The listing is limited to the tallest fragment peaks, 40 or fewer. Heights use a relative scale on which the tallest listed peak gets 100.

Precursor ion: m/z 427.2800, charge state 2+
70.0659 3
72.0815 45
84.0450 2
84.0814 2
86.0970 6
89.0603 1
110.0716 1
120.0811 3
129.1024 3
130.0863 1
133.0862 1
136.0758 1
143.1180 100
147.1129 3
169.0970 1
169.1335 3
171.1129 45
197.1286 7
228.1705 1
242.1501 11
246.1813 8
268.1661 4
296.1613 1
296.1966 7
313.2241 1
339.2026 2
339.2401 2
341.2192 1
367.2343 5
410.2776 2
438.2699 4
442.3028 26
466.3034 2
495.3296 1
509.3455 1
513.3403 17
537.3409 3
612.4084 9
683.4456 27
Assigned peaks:
imm. P 70.0659
imm. V 72.0815
imm. K-NH3 84.0814
y1-H2O 129.1024
y1-NH3 130.0863
a2 143.1180
y1 147.1129
AP internal 169.0970
PV-CO internal 169.1335
b2 171.1129
PV internal 197.1286
y2-H2O 228.1705
b3 242.1501
y2 246.1813
VAP internal 268.1661
PVV internal 296.1966
a4 313.2241
AVAP internal 339.2026
b4 341.2192
VAPV internal 367.2343
y4 442.3028
y5 513.3403
y6 612.4084
y7 683.4456
Match: AVAVAPVVK
Chance of being right: 99%
Modifications: none
Elemental formula: C40H72N10O10
Monoisotopic mass: 852.5433 Da
Error: +2.5 ppm
Bond coverage: 6 of 8
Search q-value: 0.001

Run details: organism=Drosophila melanogaster. The study asks how the Drosophila endopeptidase Neprilysin 4 (Nep4) regulates SERCA-inhibitory Sarcolamban micropeptides, and through them muscle contraction and heart function. In this dataset, anti-GFP pull-downs from third instar larvae expressing GFP-tagged Nep4 in muscle were run to find interaction partners. Label-free quantification was planned against GFP-only control genotypes. Sample details: material: third instar larvae; genotype: mef2-Gal4 > UAS-Nep4A::roGFP (muscle overexpression of GFP-tagged Nep4); treatment: bait: Nep4A::roGFP; extract: anti-GFP pull-down, on-bead tryptic digest. Cleavage enzyme: trypsin. Instrument = Q Exactive.